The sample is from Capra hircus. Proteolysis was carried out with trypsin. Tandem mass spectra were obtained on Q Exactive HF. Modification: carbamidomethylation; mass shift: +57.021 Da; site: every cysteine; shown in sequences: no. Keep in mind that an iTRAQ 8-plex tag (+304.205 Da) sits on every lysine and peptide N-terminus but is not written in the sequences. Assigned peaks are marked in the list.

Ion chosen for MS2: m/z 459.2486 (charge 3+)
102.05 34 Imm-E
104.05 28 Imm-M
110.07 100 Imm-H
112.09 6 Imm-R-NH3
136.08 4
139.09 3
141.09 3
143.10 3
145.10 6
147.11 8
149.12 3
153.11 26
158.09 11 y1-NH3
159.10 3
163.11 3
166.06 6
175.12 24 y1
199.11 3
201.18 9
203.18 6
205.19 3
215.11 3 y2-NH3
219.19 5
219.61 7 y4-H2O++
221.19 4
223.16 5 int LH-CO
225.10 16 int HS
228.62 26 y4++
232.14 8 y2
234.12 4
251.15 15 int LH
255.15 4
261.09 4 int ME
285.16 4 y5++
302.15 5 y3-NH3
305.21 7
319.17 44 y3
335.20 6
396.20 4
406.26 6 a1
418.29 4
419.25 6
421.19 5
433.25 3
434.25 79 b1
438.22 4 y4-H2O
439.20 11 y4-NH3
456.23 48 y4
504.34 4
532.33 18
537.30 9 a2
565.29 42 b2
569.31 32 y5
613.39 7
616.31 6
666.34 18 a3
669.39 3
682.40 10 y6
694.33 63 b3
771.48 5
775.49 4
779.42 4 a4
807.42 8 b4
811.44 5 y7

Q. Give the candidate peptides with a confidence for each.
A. EMEILHSGR, 99%

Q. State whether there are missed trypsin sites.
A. There are none.

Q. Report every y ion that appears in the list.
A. y1, y2, y3, y4, y5, y6 and y7.

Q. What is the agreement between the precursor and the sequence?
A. Expected m/z 459.2484; deviation +0.5 ppm.